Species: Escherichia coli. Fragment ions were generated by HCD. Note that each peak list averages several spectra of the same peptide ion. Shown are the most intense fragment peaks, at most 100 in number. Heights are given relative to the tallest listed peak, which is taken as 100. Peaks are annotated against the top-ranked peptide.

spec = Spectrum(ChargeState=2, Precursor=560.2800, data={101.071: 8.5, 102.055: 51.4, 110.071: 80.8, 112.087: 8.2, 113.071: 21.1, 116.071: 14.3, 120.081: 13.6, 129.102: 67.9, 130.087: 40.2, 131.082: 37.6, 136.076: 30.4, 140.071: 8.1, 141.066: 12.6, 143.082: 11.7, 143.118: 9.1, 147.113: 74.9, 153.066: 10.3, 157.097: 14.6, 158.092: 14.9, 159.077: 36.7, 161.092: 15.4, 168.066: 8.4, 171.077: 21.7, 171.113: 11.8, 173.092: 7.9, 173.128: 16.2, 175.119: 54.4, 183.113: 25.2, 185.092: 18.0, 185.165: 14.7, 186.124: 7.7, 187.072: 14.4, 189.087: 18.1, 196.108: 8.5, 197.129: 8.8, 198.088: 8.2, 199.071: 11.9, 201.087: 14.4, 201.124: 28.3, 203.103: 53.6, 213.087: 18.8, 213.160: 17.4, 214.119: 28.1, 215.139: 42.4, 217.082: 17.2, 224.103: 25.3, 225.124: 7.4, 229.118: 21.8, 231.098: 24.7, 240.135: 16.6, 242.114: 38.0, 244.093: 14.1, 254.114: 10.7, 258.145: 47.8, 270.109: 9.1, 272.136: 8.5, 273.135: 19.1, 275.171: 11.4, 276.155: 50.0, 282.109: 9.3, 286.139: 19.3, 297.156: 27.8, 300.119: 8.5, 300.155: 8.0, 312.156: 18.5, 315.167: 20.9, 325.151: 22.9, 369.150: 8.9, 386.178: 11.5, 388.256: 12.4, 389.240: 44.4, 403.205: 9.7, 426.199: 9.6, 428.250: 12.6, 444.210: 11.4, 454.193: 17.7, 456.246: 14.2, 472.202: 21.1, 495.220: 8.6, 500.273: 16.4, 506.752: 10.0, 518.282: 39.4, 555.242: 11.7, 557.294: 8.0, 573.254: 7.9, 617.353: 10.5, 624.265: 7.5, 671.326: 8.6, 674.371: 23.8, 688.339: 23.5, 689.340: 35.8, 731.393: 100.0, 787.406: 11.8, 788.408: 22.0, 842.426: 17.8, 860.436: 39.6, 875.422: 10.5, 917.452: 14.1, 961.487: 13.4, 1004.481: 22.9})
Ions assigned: {"147.113": "y1 +K", "276.155": "y2 +E", "389.240": "y3 +I", "518.282": "y4 +E", "617.353": "y5 +V", "674.371": "y6 +G", "731.393": "y7 +G", "860.436": "y8 +E", "961.487": "y9 +T", "159.077": "b2 +AS", "129.102": "y1-H2O", "130.087": "y1-NH3", "258.145": "y2-H2O", "500.273": "y4-H2O", "842.426": "y8-H2O", "141.066": "b2-H2O", "242.114": "b3-H2O", "131.082": "a2", "214.119": "int GGV", "244.093": "int EGG", "286.139": "int GVE", "102.055": "E immonium"}
Leading candidate: ASTEGGVEIEK
Assignment confidence: confident, 99%
Modifications: none
Calculated mass: 1118.5455 Da
Matched intensity: 39%
Bonds covered: 9 of 10
Order not shown by the fragments: A1-S2